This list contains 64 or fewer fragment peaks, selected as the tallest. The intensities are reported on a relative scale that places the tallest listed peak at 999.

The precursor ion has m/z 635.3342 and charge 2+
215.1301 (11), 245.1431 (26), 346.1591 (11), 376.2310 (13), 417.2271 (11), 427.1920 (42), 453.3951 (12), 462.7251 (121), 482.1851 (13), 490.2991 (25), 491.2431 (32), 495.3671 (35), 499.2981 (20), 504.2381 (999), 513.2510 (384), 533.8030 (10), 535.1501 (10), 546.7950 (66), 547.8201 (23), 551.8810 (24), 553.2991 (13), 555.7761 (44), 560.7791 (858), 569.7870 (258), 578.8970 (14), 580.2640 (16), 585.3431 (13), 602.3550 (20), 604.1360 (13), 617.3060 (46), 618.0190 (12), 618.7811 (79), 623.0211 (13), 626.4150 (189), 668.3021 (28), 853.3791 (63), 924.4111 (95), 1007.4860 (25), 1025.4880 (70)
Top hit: [TMT6plex]-HDADGQATLL - 99%
Chemical formula: C51[13C]4H89N14[15N]O19
Explained intensity: 80%
Backbone bonds with an ion: 6 of 9
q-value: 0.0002
Protein match: 26S proteasome non-ATPase regulatory subunit 3 (Psmd3, A6HIT6)
Species: Rattus norvegicus
Measured neutral mass: 1268.654 Da
Specificity: one end was not made by the enzyme
Stretches of unproven order: H1-A3, G5-Q6
Ions assigned: {"b6(2+)": 427.1920, "b7(2+)": 462.7251, "b8-H2O(2+)": 504.2381, "b8(2+)": 513.2510, "b3": 553.2991, "b9-H2O(2+)": 560.7791, "b9(2+)": 569.7870, "y6-NH3": 585.3431, "y6": 602.3550, "b4": 668.3021, "b6": 853.3791, "b7": 924.4111, "b8-H2O": 1007.4860, "b8": 1025.4880}

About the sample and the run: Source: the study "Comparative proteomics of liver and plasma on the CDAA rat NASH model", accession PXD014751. The biological material was derived from Rattus norvegicus. Sample conditions: strain: Han Wistar (RjHan:WI); time: 12 weeks on diet; diet: CDAA and CSAA animals mixed in one TMT plex. Cleavage enzyme: trypsin. The instrument was Orbitrap Fusion Lumos, and the fragmentation method was CID.